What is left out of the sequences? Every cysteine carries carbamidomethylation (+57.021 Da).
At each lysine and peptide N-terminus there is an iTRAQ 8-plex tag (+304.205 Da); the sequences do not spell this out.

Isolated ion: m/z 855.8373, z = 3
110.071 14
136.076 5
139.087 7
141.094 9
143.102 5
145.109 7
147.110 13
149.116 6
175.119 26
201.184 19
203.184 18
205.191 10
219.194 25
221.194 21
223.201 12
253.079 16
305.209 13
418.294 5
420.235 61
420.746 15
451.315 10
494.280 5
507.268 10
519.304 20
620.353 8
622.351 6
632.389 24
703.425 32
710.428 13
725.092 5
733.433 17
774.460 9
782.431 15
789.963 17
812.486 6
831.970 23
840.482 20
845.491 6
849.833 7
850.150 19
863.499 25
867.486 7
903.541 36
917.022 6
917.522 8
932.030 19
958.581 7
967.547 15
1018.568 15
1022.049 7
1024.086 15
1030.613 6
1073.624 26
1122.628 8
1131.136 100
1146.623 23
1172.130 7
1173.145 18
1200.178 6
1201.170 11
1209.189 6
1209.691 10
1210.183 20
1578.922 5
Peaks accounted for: 110.071 = imm. H; 175.119 = y1; 305.209 = tag ion; 420.235 = b1; 420.746 = b5(2+); 494.280 = b6(2+); 507.268 = y4; 519.304 = b2; 620.353 = y5; 632.389 = b3; 703.425 = b4; 710.428 = b7(2+); 733.433 = y6; 774.460 = b8(2+); 789.963 = y11(2+); 812.486 = a5; 831.970 = b9(2+); 840.482 = b5; 845.491 = int. HFKQ; 849.833 = prec-H2O(3+); 850.150 = prec-NH3(3+); 863.499 = y12(2+); 867.486 = b10(2+); 903.541 = y8; 917.022 = b11(2+); 917.522 = b11(2+) iso1; 932.030 = y13(2+); 967.547 = y14(2+); 1018.568 = y9; 1024.086 = y15(2+); 1073.624 = y16(2+); 1146.623 = y10; 1578.922 = y11
Shortlist: {"DVLAHFKQDAVLLNFAR": "good"}
Modified residues: only the fixed ones | Calculated mass: 2564.4689 Da | Precursor error: +8.3 ppm | Bonds covered: 14 of 16 | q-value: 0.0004 | Organism: Phaeodactylum tricornutum | Observed mass: 2564.490 Da

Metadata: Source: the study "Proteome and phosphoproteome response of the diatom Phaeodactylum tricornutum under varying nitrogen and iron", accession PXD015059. Organism(s): Phaeodactylum tricornutum. Conditions of this sample: material: cells. Protein cleavage by trypsin. Data were collected on LTQ Orbitrap Velos.